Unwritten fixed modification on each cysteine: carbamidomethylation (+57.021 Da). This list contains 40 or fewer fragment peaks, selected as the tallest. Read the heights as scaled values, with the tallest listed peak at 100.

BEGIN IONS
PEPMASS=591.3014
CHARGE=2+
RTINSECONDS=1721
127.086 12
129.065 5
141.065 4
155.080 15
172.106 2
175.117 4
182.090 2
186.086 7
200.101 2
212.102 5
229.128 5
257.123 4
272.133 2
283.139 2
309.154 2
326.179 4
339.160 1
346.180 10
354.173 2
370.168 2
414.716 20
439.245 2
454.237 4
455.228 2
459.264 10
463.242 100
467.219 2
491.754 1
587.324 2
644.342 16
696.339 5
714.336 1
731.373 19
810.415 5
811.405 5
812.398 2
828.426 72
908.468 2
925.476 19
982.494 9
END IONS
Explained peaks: 175.117 y1 +R, 346.180 y3 +GN, 459.264 y4 +I, 587.324 y5 +Q, 644.342 y6 +G, 731.373 y7 +S, 828.426 y8 +P, 414.716 y8++, 925.476 y9 +P, 463.242 y9++, 982.494 y10 +G, 491.754 y10++, 129.065 b2 +GA, 200.101 b3 +A, 257.123 b4 +G, 354.173 b5 +P, 272.133 y2-NH3, 810.415 y8-H2O, 811.405 y8-NH3, 454.237 y9-H2O++, 182.090 b3-H2O, 172.106 a3, 229.128 a4, 326.179 a5, 127.086 internal-GP-CO, 155.080 internal-GP, 186.086 internal-GQ, 339.160 internal-GPPS, 370.168 internal-PSGQ, 467.219 internal-PPSGQ
Peptide call: GAAGPPSGQIGNR - 99%
Mods: none; Mass error: -5.6 ppm; Explained intensity: 93%; Protein match: Protein FAM219B (FAM219B, Q5XKK7); Residues the ladder does not order: G1-A2, G11-N12

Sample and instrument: This sample is of Homo sapiens origin. How were the ions fragmented? By HCD.